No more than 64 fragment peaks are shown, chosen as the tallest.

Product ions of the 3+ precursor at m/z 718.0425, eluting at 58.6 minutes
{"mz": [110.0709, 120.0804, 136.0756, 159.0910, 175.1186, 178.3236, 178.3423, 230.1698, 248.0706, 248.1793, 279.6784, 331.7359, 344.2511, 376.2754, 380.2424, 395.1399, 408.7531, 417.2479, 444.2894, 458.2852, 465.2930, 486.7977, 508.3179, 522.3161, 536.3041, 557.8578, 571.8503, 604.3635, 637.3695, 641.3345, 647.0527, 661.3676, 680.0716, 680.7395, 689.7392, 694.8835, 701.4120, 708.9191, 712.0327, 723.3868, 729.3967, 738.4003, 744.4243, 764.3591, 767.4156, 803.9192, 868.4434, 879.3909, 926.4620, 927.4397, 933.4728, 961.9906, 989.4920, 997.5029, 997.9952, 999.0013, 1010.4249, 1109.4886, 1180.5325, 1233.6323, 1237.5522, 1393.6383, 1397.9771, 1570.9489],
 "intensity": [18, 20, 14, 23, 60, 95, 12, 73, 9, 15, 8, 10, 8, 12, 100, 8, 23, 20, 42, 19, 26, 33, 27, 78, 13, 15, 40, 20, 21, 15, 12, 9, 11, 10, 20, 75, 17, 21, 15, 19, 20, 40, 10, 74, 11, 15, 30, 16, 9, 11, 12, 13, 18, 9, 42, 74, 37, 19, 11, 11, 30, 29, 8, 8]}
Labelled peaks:
| m/z | ion |
|---|---|
| 175.1186 | y1 +R |
| 417.2479 | y3 +LE |
| 764.3591 | y6 +SME |
| 879.3909 | y7 +D |
| 1010.4249 | y8 +M |
| 1109.4886 | y9 +V |
| 1180.5325 | y10 +A |
| 1237.5522 | y11 +G |
| 1393.6383 | y13 +GV |
| 933.4728 | y15++ +K(tmt)D |
| 380.2424 | b3++ +(tmt)-GK(tmt)D |
| 408.7531 | b4++ +G |
| 458.2852 | b5++ +V |
| 486.7977 | b6++ +G |
| 522.3161 | b7++ +A |
| 571.8503 | b8++ +V |
| 637.3695 | b9++ +M |
| 694.8835 | b10++ +D |
| 738.4003 | b11++ +S |
| 803.9192 | b12++ +M |
| 868.4434 | b13++ +E |
| 729.3967 | b11-H2O++ |
| 712.0327 | precursor-H2O+++ |
| 230.1698 | cleaved tag |
ID: (tmt)-GK(tmt)DGVGAVMDSMELER
Confidence: firm, 99%
Could also be: none found
Chemical formula: C84[13C]8H156N22[15N]2O30S2 | Calculated monoisotopic mass: 2151.1070 Da | Backbone bonds with an ion: 13 of 15 | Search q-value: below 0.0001 | Source protein: Elongation factor G, mitochondrial (GFM1, Q96RP9) | Protein positions: 81-96 | Organism: Homo sapiens | Order taken from the database: K2-D3, L14-E15

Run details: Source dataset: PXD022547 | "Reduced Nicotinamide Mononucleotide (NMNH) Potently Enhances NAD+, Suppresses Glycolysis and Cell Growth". This one is from Homo sapiens. Recorded for this sample: material: cultured cells. Digestion was done with trypsin. How were the spectra acquired? On Orbitrap Fusion Lumos, using HCD.